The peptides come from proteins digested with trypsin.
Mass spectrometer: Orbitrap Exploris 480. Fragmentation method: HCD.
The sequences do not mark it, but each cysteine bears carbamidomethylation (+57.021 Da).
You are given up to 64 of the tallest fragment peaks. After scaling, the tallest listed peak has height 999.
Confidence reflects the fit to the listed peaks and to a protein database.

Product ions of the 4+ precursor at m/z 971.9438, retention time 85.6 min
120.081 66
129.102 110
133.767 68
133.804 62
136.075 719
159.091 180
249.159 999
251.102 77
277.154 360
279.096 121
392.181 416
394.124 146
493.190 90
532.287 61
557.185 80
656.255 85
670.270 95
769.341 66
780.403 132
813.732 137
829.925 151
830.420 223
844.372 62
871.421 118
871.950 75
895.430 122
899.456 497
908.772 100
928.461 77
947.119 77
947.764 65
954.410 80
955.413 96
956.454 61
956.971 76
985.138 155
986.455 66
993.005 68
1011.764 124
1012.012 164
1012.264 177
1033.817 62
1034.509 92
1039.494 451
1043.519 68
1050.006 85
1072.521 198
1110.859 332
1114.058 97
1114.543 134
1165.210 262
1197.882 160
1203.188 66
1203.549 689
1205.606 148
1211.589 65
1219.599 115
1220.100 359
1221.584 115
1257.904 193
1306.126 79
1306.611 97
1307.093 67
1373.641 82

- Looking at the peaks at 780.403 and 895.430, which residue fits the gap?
  The gap amounts to 115.027; the matching residue is aspartate (D) at residue mass 115.027.

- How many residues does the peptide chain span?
  It contains 34 residues.

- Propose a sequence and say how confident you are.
    IYDYDVYNDLGDPDKGEN(deam)HARPVLGGN(deam)DTFPYPR, probability 98%

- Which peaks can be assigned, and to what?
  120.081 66 imm. F
129.102 110 n/a
133.767 68 n/a
133.804 62 n/a
136.075 719 imm. Y
159.091 180 n/a
249.159 999 a2
251.102 77 int. YD-CO
277.154 360 b2
279.096 121 int. YD
392.181 416 b3
394.124 146 int. DYD
493.190 90 n/a
532.287 61 y4
557.185 80 n/a
656.255 85 n/a
670.270 95 b5
769.341 66 b6
780.403 132 y6
813.732 137 y22(3+)
829.925 151 n/a
830.420 223 n/a
844.372 62 n/a
871.421 118 n/a
871.950 75 n/a
895.430 122 y7
899.456 497 y16(2+)
908.772 100 y25(3+)
928.461 77 n/a
947.119 77 y26(3+)
947.764 65 n/a
954.410 80 n/a
955.413 96 n/a
956.454 61 n/a
956.971 76 y17(2+)
985.138 155 y27(3+)
986.455 66 n/a
993.005 68 n/a
1011.764 124 n/a
1012.012 164 n/a
1012.264 177 n/a
1033.817 62 n/a
1034.509 92 n/a
1039.494 451 y28(3+)
1043.519 68 n/a
1050.006 85 y19(2+)
1072.521 198 y29(3+)
1110.859 332 y30(3+)
1114.058 97 y20(2+)
1114.543 134 n/a
1165.210 262 y31(3+)
1197.882 160 n/a
1203.188 66 n/a
1203.549 689 y32(3+)
1205.606 148 n/a
1211.589 65 y22-NH3(2+)
1219.599 115 n/a
1220.100 359 y22(2+)
1221.584 115 n/a
1257.904 193 y33(3+)
1306.126 79 y24(2+)
1306.611 97 n/a
1307.093 67 n/a
1373.641 82 n/a